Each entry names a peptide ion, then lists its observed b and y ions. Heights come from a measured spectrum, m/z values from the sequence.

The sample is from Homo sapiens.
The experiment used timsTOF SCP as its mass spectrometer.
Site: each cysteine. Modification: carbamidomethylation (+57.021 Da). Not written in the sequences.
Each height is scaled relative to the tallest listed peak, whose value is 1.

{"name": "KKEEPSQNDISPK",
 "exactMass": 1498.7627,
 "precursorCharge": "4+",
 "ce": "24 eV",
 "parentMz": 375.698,
 "data": [[244.166, 0.55, "y2"], [331.198, 0.50, "y3"], [350.187, 0.89, "b6²⁺"], [401.209, 0.40, "y7²⁺"], [444.282, 0.40, "y4"], [515.282, 0.81, "b4"], [559.309, 1.00, "y5"]]}

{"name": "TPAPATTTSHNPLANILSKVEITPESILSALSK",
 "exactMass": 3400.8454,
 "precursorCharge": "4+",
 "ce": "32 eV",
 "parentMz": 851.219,
 "data": [[270.145, 0.28, "b3"], [418.266, 0.33, "y4"], [505.298, 0.11, "y5"], [522.800, 0.86, "y10²⁺"], [573.324, 0.44, "y11²⁺"], [618.382, 0.33, "y6"], [850.952, 0.19, "b17²⁺"], [851.485, 1.00, "y16²⁺"], [1162.178, 0.47, "y22²⁺"]]}

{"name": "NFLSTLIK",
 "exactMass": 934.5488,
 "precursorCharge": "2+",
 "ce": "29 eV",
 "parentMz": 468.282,
 "data": [[260.197, 0.39, "y2"], [262.119, 0.26, "b2"], [373.281, 0.50, "y3"], [375.203, 0.26, "b3"], [561.361, 1.00, "y5"], [563.282, 0.11, "b5"], [674.445, 0.39, "y6"], [821.513, 0.12, "y7"]]}

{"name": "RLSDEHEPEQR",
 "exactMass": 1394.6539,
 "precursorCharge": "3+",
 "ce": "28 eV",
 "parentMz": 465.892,
 "data": [[303.178, 0.58, "y2"], [369.680, 0.59, "b6²⁺"], [432.220, 0.48, "y3"], [434.201, 0.89, "b7²⁺"], [472.251, 0.40, "b4"], [482.728, 0.68, "b8²⁺"], [520.226, 0.89, "y8²⁺"], [529.273, 1.00, "y4"], [601.294, 0.75, "b5"], [658.315, 0.81, "y5"], [738.353, 0.42, "b6"], [795.374, 0.50, "y6"], [867.396, 0.34, "b7"]]}